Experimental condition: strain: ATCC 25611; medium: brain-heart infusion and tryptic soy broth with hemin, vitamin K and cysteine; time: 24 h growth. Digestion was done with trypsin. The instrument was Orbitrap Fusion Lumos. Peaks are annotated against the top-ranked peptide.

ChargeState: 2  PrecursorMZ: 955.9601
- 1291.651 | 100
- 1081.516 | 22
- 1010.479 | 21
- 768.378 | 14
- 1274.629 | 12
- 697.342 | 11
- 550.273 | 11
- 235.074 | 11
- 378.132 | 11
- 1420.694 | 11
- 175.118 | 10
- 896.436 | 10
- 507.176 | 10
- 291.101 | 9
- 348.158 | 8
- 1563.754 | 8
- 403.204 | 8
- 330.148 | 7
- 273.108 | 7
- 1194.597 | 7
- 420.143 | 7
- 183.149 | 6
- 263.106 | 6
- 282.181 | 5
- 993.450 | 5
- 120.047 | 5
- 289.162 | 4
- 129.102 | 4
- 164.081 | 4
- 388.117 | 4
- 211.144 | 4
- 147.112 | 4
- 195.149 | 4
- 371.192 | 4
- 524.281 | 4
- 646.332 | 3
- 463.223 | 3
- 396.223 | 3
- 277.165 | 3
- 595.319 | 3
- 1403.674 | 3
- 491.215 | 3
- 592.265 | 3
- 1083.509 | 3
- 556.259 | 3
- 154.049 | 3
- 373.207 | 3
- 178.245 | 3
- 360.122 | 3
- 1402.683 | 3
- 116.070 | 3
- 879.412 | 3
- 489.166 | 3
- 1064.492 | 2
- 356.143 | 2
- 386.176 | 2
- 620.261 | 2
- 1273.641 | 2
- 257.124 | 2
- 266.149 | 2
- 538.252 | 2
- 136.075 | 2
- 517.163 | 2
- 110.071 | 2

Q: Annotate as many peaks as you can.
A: y1 = 175.118 | PL-CO internal = 183.149 | PL internal = 211.144 | SM[Oxidation] internal = 235.074 | M[Oxidation]E[Methyl]-CO internal = 263.106 | E[Methyl]E internal = 273.108 | PLA internal = 282.181 | y2 = 289.162 | M[Oxidation]E[Methyl] internal = 291.101 | b3-H2O = 330.148 | b3 = 348.158 | SM[Oxidation]E[Methyl]-H2O internal = 360.122 | SM[Oxidation]E[Methyl] internal = 378.132 | y3-NH3 = 386.176 | PLAN internal = 396.223 | y3 = 403.204 | M[Oxidation]E[Methyl]E internal = 420.143 | a4 = 463.223 | b4 = 491.215 | SM[Oxidation]E[Methyl]E internal = 507.176 | PLANQ internal = 524.281 | y4 = 550.273 | b5-CH4SO = 556.259 | a5 = 592.265 | PLANQA internal = 595.319 | b5 = 620.261 | y11^2 = 646.332 | y5 = 697.342 | y6 = 768.378 | y7-NH3 = 879.412 | y7 = 896.436 | y8-NH3 = 993.450 | y8 = 1010.479 | y9-NH3 = 1064.492 | y9 = 1081.516 | y10 = 1194.597 | y11-NH3 = 1274.629 | y11 = 1291.651 | y12-H2O = 1402.683 | y12-NH3 = 1403.674 | y12 = 1420.694 | y13 = 1563.754

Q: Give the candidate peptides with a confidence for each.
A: ISM[Oxidation]E[Methyl]EPLANQAFFNNR
Probability: 0.90
Other contenders: none close

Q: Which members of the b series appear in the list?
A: b3, b4 and b5.